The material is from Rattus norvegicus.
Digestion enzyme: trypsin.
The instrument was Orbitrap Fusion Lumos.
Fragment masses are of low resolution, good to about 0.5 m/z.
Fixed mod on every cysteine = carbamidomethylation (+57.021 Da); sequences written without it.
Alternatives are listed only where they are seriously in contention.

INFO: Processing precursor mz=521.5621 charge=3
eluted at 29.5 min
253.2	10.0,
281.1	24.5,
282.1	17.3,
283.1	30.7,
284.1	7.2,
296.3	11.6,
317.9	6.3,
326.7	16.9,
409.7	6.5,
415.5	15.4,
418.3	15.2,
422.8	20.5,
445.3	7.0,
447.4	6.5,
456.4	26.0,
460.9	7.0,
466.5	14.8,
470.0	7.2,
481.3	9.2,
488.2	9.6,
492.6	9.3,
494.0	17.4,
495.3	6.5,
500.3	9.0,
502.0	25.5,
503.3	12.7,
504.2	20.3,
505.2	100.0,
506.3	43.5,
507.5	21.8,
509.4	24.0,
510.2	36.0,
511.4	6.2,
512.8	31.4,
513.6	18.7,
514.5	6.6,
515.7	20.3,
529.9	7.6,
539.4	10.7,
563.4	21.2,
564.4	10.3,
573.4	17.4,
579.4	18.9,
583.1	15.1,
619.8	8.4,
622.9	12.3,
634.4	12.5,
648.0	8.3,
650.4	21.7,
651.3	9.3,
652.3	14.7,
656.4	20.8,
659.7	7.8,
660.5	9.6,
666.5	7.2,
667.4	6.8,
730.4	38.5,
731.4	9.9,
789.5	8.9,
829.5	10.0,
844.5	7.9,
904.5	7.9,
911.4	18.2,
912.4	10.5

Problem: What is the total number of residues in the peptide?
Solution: Its length is 13 residues.

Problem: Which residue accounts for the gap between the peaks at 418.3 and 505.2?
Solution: Observed 86.9, residue mass 87.0, matched to serine (S).

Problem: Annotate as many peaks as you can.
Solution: 418.3 = y3 +ENR, 505.2 = y4 +S, 253.2 = y4^2, 652.3 = y5 +F, 492.6 = y8^2 +SDE, 659.7 = y11^2 +VHV, 481.3 = b4, 911.4 = b8, 456.4 = b8^2, 529.9 = b9^2 +F, 573.4 = b10^2 +S, 488.2 = y4-NH3, 515.7 = precursor-H2O^3, 506.3 = y4 M+1, 912.4 = b8 M+1

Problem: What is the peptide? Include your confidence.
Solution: DEVHVSDEFSENR
Certainty: 0.99